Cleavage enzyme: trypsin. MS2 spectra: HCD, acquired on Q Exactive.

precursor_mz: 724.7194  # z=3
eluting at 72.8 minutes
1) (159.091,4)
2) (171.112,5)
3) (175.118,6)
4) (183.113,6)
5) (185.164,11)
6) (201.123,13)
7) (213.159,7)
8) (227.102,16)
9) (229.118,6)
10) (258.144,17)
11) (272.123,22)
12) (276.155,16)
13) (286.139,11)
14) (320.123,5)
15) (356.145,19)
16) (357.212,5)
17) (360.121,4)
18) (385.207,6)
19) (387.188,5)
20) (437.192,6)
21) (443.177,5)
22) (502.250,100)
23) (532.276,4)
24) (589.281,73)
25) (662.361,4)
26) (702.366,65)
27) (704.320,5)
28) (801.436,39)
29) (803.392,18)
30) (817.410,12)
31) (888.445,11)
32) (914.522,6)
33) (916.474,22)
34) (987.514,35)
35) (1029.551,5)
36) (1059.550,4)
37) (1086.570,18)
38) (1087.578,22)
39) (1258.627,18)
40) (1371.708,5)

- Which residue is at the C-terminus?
  Lysine, i.e. K.

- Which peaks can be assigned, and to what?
  276.155 is y2 +EK, 502.250 is y4 +PE, 589.281 is y5 +S, 702.366 is y6 +L, 801.436 is y7 +V, 914.522 is y8 +L, 1029.551 is y9 +D, 272.123 is b3 +VN[Deamidated]G, 532.276 is b5 +FI, 803.392 is b8 +AEA, 916.474 is b9 +L, 987.514 is b10 +A, 1086.570 is b11 +V, 1258.627 is b13 +GD, 1371.708 is b14 +L, 258.144 is y2-H2O, 387.188 is y3-H2O, 286.139 is y5-H2O++, 171.112 is AV internal, 183.113 is LS-H2O internal, 185.164 is LV-CO internal, 201.123 is LS internal, 213.159 is LV internal, 227.102 is PE internal, 229.118 is DL internal, 320.123 is N[Deamidated]GF internal, 356.145 is PEE internal, 385.207 is IAEA internal, 443.177 is SPEE internal, 1087.578 is b11 iso1

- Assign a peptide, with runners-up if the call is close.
  VN[Deamidated]GFIAEALAVGDLVLSPEEK (95%)